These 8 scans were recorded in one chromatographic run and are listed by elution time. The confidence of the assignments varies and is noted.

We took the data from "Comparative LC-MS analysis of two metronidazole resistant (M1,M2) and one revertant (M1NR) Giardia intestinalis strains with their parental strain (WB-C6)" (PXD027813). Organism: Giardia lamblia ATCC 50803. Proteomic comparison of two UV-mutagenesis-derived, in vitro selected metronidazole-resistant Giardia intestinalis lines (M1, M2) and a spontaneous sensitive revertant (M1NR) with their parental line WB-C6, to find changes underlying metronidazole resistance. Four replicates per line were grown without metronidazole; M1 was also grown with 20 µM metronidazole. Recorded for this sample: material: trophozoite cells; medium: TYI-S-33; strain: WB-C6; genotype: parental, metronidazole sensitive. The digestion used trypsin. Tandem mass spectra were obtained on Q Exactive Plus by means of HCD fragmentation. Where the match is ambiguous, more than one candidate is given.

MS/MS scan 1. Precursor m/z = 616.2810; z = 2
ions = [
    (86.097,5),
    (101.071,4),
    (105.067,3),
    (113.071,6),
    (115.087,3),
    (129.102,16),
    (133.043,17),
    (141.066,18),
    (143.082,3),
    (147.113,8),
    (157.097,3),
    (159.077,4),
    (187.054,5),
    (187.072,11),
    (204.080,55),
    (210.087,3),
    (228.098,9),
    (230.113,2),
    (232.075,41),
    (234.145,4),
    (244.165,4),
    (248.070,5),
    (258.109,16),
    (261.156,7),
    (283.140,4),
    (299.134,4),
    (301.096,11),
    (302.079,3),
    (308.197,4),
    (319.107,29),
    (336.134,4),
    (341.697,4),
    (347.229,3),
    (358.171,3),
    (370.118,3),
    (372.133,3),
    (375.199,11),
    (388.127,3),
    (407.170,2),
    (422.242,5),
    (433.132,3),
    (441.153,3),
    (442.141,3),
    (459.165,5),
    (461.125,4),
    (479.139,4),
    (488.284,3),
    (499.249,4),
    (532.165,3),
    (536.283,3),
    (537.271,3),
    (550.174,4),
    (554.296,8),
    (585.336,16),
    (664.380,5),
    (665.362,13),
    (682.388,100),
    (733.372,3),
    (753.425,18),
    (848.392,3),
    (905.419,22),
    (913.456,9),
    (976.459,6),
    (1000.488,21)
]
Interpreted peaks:
  147.113 y1 +K
  261.156 y2 +N
  375.199 y3 +N
  488.284 y4 +L
  585.336 y5 +P
  682.388 y6 +P
  341.697 y6(2+)
  753.425 y7 +A
  913.456 y8 +C[Carbamidomethyl]
  1000.488 y9 +S
  232.075 b2 +C[Carbamidomethyl]A
  319.107 b3 +S
  479.139 b4 +C[Carbamidomethyl]
  550.174 b5 +A
  129.102 y1-H2O
  358.171 y3-NH3
  665.362 y6-NH3
  301.096 b3-H2O
  461.125 b4-H2O
  532.165 b5-H2O
  133.043 a1
  204.080 a2
  141.066 internal-AS-H2O
  159.077 internal-AS
  248.070 internal-SC[Carbamidomethyl]
  308.197 internal-PPL
  422.242 internal-PPLN
  536.283 internal-PPLNN
  86.097 imm(L/I)
Sequence: C[Carbamidomethyl]ASC[Carbamidomethyl]APPLNNK (0.99)

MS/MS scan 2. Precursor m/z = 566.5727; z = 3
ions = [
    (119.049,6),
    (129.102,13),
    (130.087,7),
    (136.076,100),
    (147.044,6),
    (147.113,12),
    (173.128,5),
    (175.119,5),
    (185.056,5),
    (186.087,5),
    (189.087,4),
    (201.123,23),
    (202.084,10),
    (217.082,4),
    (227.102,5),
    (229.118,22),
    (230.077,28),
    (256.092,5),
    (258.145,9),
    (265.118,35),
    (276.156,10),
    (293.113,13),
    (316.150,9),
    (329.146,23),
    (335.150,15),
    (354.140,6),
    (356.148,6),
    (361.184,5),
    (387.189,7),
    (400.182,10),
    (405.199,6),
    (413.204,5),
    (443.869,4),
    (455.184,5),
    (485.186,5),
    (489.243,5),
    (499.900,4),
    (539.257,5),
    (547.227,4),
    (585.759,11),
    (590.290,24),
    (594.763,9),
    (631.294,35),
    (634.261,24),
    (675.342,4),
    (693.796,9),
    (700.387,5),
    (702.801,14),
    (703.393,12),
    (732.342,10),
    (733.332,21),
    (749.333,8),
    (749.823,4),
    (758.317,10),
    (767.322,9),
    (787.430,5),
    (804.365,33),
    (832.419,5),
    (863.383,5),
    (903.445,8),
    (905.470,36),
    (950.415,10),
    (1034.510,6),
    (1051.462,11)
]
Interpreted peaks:
  147.113 y1 +K
  276.156 y2 +E
  405.199 y3 +E
  631.294 y5 +PE
  316.150 y5(2+)
  732.342 y6 +T
  863.383 y7 +M
  950.415 y8 +S
  1051.462 y9 +T
  594.763 y10(2+) +H
  702.801 y12(2+) +SE
  767.322 y13(2+) +E
  293.113 b2 +YE
  129.102 y1-H2O
  130.087 y1-NH3
  258.145 y2-H2O
  387.189 y3-H2O
  585.759 y10-H2O(2+)
  693.796 y12-H2O(2+)
  758.317 y13-H2O(2+)
  265.118 a2
  189.087 internal-TS
  217.082 internal-ES
  227.102 internal-PE
  354.140 internal-SEH
  356.148 internal-PEE
  485.186 internal-PEEE
  136.076 imm(Y)
Sequence: YESEHTSMTPEEEK via the M+1 peak (0.99)

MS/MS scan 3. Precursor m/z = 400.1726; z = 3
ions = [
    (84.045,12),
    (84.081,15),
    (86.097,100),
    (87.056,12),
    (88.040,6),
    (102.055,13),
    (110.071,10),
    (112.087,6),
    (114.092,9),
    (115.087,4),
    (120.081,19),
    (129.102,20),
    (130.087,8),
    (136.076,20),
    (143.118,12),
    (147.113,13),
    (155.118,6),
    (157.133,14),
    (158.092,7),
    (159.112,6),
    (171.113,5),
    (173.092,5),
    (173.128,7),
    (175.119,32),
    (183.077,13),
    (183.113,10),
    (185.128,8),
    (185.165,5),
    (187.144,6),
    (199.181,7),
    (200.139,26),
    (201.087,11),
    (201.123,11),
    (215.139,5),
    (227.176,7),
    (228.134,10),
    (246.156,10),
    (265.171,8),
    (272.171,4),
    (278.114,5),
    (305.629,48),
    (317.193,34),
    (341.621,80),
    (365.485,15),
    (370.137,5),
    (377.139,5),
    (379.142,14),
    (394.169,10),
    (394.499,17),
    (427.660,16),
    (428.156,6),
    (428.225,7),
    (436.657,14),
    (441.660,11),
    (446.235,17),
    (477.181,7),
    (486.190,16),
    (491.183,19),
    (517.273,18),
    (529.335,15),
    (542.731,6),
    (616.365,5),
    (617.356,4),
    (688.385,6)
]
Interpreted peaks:
  175.119 y1 +R
  246.156 y2 +A
  317.193 y3 +A
  446.235 y4 +E
  517.273 y5 +A
  436.657 y8(2+) +D[Cation:Ca]SD
  486.190 y9(2+) +V
  542.731 y10(2+) +L
  228.134 b2 +NL
  158.092 y1-NH3
  428.225 y4-H2O
  477.181 y9-H2O(2+)
  87.056 a1
  200.139 a2
  394.169 parent-H2O(3+)
  394.499 parent-NH3(3+)
  84.045 imm(E-H2O)
  86.097 imm(L/I)
  88.040 imm(D)
  102.055 imm(E)
  112.087 imm(R-NH3)
Sequence: NLVDSDAEAAR and a calcium ion in place of two protons (+37.947 Da), position not fixed by the fragments (0.90)

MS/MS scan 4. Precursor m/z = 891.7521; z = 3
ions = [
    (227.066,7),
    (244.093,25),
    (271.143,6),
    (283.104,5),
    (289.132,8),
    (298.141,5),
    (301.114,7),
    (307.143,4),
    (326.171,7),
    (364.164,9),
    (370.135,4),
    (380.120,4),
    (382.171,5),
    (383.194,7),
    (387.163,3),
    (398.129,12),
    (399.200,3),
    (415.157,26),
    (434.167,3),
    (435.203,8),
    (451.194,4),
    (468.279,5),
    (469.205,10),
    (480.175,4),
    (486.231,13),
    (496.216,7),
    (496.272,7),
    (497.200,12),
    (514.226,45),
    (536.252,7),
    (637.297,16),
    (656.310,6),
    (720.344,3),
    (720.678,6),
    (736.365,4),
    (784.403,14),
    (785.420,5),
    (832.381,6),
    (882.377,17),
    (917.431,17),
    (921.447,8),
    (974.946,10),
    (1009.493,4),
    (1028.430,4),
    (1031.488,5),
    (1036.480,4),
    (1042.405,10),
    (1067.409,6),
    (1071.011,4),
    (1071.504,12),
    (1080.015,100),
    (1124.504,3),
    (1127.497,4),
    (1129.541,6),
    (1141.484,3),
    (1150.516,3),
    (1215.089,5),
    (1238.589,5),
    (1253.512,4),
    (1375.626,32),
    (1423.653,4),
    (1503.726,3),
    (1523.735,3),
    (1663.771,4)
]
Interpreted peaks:
  307.143 y2 +C[Carbamidomethyl]K
  364.164 y3 +G
  435.203 y4 +A
  536.252 y5 +T
  637.297 y6 +T
  736.365 y7 +V
  921.447 y9 +NA
  1036.480 y10 +D
  1150.516 y11 +N
  1375.626 y13 +PQ
  1503.726 y14 +K
  832.381 y15(2+) +C[Carbamidomethyl]
  917.431 y17(2+) +GI
  974.946 y18(2+) +D
  1031.488 y19(2+) +I
  1080.015 y20(2+) +P
  1129.541 y21(2+) +V
  1215.089 y23(2+) +GN
  244.093 b2 +DQ
  301.114 b3 +G
  415.157 b4 +N
  514.226 b5 +V
  1009.493 b10
  289.132 y2-H2O
  1071.011 y20-H2O(2+)
  1071.504 y20-NH3(2+)
  227.066 b2-NH3
  283.104 b3-H2O
  398.129 b4-NH3
  496.216 b5-H2O
  497.200 b5-NH3
  387.163 a4
  486.231 a5
  326.171 internal-PID
  383.194 internal-PIDG
  399.200 internal-QGNV
  656.310 internal-PIDGIC[Carbamidomethyl]
Sequence: DQGNVPIDGIC[Carbamidomethyl]KPQNDNAVTTAGC[Carbamidomethyl]K via the M+1 peak (0.99)

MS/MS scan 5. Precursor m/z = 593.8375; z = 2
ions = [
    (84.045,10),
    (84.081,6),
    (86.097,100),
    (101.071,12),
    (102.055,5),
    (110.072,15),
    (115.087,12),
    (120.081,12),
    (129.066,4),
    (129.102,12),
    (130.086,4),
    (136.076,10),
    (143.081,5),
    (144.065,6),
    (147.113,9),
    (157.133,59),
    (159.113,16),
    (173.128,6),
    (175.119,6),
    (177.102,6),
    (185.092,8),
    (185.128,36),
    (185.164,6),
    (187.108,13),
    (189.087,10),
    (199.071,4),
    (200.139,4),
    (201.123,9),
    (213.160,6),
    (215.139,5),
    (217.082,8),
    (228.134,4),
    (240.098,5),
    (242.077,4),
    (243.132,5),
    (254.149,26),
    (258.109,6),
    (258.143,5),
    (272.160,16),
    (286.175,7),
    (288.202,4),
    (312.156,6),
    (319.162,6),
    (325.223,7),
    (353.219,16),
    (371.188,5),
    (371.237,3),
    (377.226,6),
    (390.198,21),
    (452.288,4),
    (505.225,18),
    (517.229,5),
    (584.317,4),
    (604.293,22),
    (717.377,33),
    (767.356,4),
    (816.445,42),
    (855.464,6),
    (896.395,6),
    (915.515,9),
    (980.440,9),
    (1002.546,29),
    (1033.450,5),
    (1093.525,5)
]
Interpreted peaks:
  147.113 y1 +K
  319.162 y3 +GD
  390.198 y4 +A
  505.225 y5 +D
  604.293 y6 +V
  717.377 y7 +L
  816.445 y8 +V
  915.515 y9 +V
  1002.546 y10 +S
  185.128 b2 +AL
  272.160 b3 +S
  129.102 y1-H2O
  130.086 y1-NH3
  254.149 b3-H2O
  353.219 b4-H2O
  452.288 b5-H2O
  157.133 a2
  101.071 internal-AG-CO
  129.066 internal-AG
  159.113 internal-SV-CO
  173.128 internal-LS-CO
  185.164 internal-VL-CO
  187.108 internal-SV
  201.123 internal-LS
  213.160 internal-VL
  286.175 internal-SVV
  84.081 imm(K-NH3)
  86.097 imm(L/I)
Sequence: ALSVVLVDAGDK (0.99)

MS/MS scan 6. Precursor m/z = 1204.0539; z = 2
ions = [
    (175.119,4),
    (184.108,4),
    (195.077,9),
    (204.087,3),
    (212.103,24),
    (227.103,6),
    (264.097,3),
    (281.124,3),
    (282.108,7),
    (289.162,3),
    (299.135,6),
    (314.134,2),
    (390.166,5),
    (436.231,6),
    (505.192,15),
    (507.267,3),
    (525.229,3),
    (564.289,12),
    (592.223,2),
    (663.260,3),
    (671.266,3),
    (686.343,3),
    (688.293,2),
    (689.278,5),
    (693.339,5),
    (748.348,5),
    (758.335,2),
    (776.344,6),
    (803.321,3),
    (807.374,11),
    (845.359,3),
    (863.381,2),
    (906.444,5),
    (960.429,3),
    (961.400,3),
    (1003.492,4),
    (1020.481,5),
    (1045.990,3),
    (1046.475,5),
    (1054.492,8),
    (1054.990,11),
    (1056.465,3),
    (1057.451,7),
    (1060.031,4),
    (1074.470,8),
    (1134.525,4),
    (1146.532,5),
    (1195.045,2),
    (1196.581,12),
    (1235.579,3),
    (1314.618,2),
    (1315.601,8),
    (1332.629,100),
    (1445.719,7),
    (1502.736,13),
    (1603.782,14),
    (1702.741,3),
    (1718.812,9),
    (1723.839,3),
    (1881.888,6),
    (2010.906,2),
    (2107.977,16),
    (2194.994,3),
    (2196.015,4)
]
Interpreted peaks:
  175.119 y1 +R
  289.162 y2 +N
  436.231 y3 +F
  507.267 y4 +A
  564.289 y5 +G
  693.339 y6 +E
  807.374 y7 +N
  906.444 y8 +V
  1020.481 y9 +N
  1134.525 y10 +N
  1235.579 y11 +T
  1332.629 y12 +P
  1445.719 y13 +L
  1502.736 y14 +G
  1603.782 y15 +T
  1718.812 y16 +D
  1881.888 y17 +Y
  2010.906 y18 +E
  2107.977 y19 +P
  1054.492 y19(2+)
  2194.994 y20 +S
  1146.532 y21(2+) +P
  212.103 b2 +NP
  299.135 b3 +S
  525.229 b5 +PE
  688.293 b6 +Y
  803.321 b7 +D
  961.400 b9 +TG
  1074.470 b10 +L
  1314.618 y12-H2O
  1315.601 y12-NH3
  195.077 b2-NH3
  281.124 b3-H2O
  282.108 b3-NH3
  671.266 b6-NH3
  1056.465 b10-H2O
  1057.451 b10-NH3
  184.108 a2
  1046.475 a10
  1195.045 parent-NH3(2+)
  227.103 internal-PE
  314.134 internal-SPE
  390.166 internal-PEY
  505.192 internal-PEYD
  663.260 internal-PEYDTG
  689.278 internal-PSPEYD
  1054.990 y19(2+)+i
  2196.015 y20+i
Sequence: NPSPEYDTGLPTNNVNEGAFNR via the M+1 peak (0.99)

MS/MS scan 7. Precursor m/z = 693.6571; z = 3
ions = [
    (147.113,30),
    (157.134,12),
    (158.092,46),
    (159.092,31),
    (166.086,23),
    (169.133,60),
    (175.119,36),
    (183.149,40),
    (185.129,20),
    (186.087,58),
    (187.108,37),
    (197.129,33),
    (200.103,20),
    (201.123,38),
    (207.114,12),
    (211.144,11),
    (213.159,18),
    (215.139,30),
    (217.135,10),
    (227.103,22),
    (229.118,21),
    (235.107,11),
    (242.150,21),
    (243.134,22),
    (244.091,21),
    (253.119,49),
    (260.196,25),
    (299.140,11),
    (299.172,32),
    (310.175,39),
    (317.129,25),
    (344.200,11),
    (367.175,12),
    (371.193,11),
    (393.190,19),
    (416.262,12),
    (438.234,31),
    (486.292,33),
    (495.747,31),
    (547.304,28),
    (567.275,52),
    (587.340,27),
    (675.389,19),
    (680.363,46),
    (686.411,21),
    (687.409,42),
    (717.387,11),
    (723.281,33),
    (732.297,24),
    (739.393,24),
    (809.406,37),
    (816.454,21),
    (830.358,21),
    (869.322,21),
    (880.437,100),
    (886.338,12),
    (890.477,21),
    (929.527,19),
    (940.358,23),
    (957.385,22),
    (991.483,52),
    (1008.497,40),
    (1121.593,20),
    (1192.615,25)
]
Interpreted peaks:
  147.113 y1 +K
  310.175 y2 +Y
  438.234 y3 +Q
  567.275 y4 +E
  680.363 y5 +I
  809.406 y6 +E
  880.437 y7 +A
  1008.497 y8 +Q
  1121.593 y9 +L
  1192.615 y10 +A
  186.087 b2 +NA
  317.129 b3 +M
  723.281 b7
  886.338 b8 +Y
  957.385 b9 +A
  991.483 y8-NH3
  495.747 y8-H2O(2+)
  869.322 b8-NH3
  940.358 b9-NH3
  158.092 a2
  157.134 internal-AL-CO
  185.129 internal-AL
  200.103 internal-QA
  207.114 internal-YA-CO
  215.139 internal-EI-CO
  235.107 internal-YA
  242.150 internal-LQ
  243.134 internal-EI
  244.091 internal-GAD
  371.193 internal-IEQ
Sequence: NAMGADYYALQAEIEQYK via the M+1 peak (0.99)

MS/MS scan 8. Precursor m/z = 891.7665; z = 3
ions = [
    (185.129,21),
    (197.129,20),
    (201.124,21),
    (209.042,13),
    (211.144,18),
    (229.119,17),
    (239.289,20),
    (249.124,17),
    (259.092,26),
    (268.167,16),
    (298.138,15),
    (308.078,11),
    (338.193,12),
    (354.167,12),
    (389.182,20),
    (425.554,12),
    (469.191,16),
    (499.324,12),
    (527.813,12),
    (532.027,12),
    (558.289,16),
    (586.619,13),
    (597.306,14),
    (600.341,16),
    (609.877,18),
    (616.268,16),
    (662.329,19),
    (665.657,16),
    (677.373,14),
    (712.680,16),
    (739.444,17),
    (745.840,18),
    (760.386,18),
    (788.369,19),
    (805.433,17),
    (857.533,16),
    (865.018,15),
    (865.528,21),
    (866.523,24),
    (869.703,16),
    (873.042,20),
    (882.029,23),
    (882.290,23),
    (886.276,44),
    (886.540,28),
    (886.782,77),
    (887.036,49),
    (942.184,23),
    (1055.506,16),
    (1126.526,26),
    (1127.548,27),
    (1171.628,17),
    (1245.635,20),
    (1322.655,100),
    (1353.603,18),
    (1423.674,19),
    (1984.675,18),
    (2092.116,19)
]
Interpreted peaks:
  1055.506 y9
  1126.526 y10 +A
  1322.655 y12 +PV
  1423.674 y13 +T
  259.092 b2 +EE
  354.167 b3-H2O
  469.191 b4-H2O
  616.268 b5-H2O
Sequence: EEIDFIATTTGATPVATIDEFTSDK via the M+1 peak (0.60)